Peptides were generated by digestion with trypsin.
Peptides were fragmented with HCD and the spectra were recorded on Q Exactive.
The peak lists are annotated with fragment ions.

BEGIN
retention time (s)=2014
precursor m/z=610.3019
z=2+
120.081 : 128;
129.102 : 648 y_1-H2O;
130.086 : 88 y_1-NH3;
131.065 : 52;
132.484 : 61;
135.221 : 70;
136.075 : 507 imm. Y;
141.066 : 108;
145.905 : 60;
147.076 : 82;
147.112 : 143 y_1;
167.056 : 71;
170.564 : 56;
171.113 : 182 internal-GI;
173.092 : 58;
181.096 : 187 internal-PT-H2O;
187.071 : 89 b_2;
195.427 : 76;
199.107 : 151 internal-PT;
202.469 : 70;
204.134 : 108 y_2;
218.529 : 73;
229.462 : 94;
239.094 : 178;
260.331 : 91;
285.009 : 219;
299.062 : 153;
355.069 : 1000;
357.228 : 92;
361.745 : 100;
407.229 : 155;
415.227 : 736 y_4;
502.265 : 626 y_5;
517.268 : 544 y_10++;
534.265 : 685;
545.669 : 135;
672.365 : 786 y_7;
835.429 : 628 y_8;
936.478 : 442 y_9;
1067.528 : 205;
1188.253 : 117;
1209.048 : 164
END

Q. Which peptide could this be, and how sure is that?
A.
1. ADPTYGISPNGK (prob. 0.99)